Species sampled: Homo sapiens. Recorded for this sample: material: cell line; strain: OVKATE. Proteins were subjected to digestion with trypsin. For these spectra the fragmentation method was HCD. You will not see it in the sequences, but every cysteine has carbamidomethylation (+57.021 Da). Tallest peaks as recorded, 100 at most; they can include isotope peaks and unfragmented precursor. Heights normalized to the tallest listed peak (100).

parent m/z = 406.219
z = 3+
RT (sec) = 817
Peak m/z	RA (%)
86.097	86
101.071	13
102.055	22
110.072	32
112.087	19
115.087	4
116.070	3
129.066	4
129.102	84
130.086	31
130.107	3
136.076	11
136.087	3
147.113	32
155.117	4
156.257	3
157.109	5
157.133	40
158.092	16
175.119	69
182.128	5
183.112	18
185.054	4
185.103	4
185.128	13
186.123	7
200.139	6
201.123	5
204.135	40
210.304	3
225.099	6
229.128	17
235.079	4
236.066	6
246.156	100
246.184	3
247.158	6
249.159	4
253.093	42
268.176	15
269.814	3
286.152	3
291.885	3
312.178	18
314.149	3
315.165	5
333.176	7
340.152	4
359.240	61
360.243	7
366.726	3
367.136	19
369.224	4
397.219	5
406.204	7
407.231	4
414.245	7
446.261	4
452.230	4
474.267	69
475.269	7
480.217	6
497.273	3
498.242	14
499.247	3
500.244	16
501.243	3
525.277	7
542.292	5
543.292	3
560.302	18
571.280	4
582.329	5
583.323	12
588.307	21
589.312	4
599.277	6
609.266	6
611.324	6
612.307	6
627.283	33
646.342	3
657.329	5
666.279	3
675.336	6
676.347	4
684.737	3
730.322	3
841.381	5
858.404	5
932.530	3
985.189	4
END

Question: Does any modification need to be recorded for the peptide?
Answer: None to report.

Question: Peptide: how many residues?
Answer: The peptide is 10 residues long.

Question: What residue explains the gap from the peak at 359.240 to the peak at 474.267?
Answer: A difference of 115.027 is observed; it matches aspartate (D), residue mass 115.027.

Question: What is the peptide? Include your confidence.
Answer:
* KREQSNDIAR | confident, 99%

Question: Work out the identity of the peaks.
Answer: 86.10 is immonium L/I, 101.07 is immonium Q, 102.06 is immonium E, 112.09 is immonium R-NH3, 157.11 is y1-H2O, 157.13 is internal IA-CO, 158.09 is y1-NH3, 175.12 is y1, 185.13 is internal IA, 229.13 is y2-NH3, 246.16 is y2, 247.16 is y2+i, 268.18 is b2-NH3, 286.15 is internal RE, 359.24 is y3, 360.24 is y3+i, 397.22 is b3-NH3, 414.25 is b3, 474.27 is y4, 475.27 is y4+i, 501.24 is internal REQS, 525.28 is b4-NH3, 571.28 is y5-NH3, 588.31 is y5, 589.31 is y5+i, 611.32 is b5-H2O, 612.31 is b5-NH3, 657.33 is y6-H2O, 675.34 is y6, 841.38 is b7-NH3, 858.40 is b7